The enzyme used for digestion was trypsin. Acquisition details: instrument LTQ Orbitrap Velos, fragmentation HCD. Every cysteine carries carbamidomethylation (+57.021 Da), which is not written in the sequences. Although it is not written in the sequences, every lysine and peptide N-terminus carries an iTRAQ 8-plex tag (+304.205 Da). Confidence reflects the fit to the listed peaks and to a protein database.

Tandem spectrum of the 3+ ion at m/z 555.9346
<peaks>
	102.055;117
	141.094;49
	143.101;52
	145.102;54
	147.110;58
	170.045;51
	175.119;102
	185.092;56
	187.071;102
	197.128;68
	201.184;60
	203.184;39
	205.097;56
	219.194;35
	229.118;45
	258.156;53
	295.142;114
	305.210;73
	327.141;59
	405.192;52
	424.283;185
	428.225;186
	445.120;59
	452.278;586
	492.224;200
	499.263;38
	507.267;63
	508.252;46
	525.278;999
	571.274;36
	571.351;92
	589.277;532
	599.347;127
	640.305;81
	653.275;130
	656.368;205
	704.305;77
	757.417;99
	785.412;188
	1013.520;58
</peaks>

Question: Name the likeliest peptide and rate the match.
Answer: FFGEIDPSM[Oxidation]M[Oxidation]R [secure]

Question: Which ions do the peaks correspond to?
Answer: [(102.055, "E immonium"), (175.119, "y_1"), (258.156, "y_2-CH4SO"), (295.142, "y_5-CH4SO++"), (305.210, "intact tag"), (327.141, "y_5++"), (405.192, "y_3-CH4SO"), (424.283, "a_1"), (452.278, "b_1"), (492.224, "y_4-CH4SO"), (571.351, "a_2"), (589.277, "y_5-CH4SO"), (599.347, "b_2"), (653.275, "y_5"), (656.368, "b_3"), (704.305, "y_6-CH4SO"), (757.417, "a_4"), (785.412, "b_4"), (1013.520, "b_6")]